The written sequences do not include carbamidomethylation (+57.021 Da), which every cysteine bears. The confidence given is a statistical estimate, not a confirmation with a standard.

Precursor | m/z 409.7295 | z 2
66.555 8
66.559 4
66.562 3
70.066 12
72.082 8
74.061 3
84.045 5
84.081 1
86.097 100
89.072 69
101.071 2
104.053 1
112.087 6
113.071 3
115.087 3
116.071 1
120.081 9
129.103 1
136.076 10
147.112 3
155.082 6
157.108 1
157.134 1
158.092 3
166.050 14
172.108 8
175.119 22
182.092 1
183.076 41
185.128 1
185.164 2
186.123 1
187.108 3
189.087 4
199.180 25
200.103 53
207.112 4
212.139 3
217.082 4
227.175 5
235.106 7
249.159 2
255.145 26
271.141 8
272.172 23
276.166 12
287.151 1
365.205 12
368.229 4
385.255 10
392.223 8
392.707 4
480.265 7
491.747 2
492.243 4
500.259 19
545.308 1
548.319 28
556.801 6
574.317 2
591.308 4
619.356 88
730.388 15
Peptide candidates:
- AQAYLPR - 99%
PTMs: none
Precursor mass error: -0.2 ppm
Matched intensity: 64%
Bonds covered: 5 of 6
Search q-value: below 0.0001
Protein match: Glycerol-3-phosphate dehydrogenase [NAD(P)+] (gpsA, Q1DCL2)
Taxon: Myxococcus xanthus
Observed mass: 817.444 Da
Stretches of unproven order: A1-Q2
Identified fragments: 86.097 imm L/I, 619.356 y5, 200.103 b2, 183.076 b2-NH3, 548.319 y4, 255.145 y2-NH3, 272.172 y2, 175.119 y1, 730.388 y6-NH3, 70.066 imm P, 385.255 y3, 136.076 imm Y, 172.108 a2, 271.141 b3, 235.106 internal-AY, 112.087 imm R-NH3, 84.045 imm Q-NH3, 207.112 internal-AY-CO, 368.229 y3-NH3, 158.092 y1-NH3, 101.071 imm Q, 157.108 y1-H2O, 182.092 b2-H2O

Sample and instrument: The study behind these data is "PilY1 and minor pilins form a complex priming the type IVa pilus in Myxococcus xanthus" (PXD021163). Taxonomy: Myxococcus xanthus DK 1622. The sample: strain: DK1622 derivative. The digestion used trypsin. Recorded on Q Exactive.